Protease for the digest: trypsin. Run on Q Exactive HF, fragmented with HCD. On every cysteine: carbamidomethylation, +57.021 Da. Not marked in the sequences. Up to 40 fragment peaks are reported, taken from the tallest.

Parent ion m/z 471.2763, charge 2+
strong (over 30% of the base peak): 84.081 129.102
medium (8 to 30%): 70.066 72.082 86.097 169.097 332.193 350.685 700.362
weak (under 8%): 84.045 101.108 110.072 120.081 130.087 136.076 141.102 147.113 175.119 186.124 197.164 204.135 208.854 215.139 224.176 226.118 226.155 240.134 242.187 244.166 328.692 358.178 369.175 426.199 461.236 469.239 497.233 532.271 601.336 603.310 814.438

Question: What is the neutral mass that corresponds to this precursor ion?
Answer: Mass (neutral) 940.538 Da, computed as (m/z − 1.00728) × 2.

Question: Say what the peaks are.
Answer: 70.07 immonium P; 84.05 immonium E-H2O; 84.08 immonium K-NH3; 86.10 immonium L/I; 101.11 a1; 129.10 y1-H2O; 130.09 y1-NH3; 147.11 y1; 186.12 y2-H2O; 204.14 y2; 224.18 b2-H2O; 240.13 int. PAA; 242.19 b2; 332.19 y4; 350.69 y8++; 369.18 int. PAAE; 426.20 int. PAAEG; 461.24 y5; 497.23 int. PAAEGA; 532.27 y6; 603.31 y7; 700.36 y8

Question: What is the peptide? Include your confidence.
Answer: KLPAAEGAGK
How sure: near certain, 99%
Other contenders: none in contention

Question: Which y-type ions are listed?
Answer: y1, y2, y4, y5, y6, y7 and y8.